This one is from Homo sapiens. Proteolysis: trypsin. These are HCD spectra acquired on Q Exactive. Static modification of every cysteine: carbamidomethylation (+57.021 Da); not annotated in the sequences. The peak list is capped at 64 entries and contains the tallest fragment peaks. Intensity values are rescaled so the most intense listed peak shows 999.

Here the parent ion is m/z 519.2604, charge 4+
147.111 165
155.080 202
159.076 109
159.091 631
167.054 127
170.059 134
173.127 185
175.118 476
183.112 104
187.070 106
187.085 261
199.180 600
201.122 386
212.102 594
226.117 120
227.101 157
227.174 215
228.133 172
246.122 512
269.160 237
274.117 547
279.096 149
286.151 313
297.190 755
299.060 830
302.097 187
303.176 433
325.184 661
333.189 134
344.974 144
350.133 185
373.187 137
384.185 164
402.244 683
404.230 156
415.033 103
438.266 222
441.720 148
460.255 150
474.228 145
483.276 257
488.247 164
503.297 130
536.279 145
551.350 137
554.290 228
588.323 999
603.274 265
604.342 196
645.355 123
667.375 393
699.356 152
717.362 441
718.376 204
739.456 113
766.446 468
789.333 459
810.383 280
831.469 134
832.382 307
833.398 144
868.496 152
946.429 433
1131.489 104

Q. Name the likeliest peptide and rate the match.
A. IIPGGIYDADLNDEWVQR
Certainty: 0.99

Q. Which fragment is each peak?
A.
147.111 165 ?
155.080 202 ?
159.076 109 ?
159.091 631 imm(W)
167.054 127 ?
170.059 134 ?
173.127 185 ?
175.118 476 y1
183.112 104 ?
187.070 106 ?
187.085 261 ?
199.180 600 a2
201.122 386 ?
212.102 594 PGG internal
226.117 120 ?
227.101 157 ?
227.174 215 b2
228.133 172 GGI internal
246.122 512 ?
269.160 237 ?
274.117 547 ?
279.096 149 ?
286.151 313 y2-NH3
297.190 755 ?
299.060 830 ?
302.097 187 DAD internal
303.176 433 y2
325.184 661 IPGG internal
333.189 134 ?
344.974 144 ?
350.133 185 YDA internal
373.187 137 ?
384.185 164 ?
402.244 683 y3
404.230 156 ?
415.033 103 ?
438.266 222 b5
441.720 148 ?
460.255 150 ?
474.228 145 ?
483.276 257 ?
488.247 164 PGGIY internal
503.297 130 ?
536.279 145 ?
551.350 137 b6
554.290 228 ?
588.323 999 y4
603.274 265 PGGIYD internal
604.342 196 ?
645.355 123 ?
667.375 393 ?
699.356 152 y5-H2O
717.362 441 y5
718.376 204 ?
739.456 113 ?
766.446 468 ?
789.333 459 ?
810.383 280 ?
831.469 134 ?
832.382 307 y6
833.398 144 ?
868.496 152 ?
946.429 433 y7
1131.489 104 ?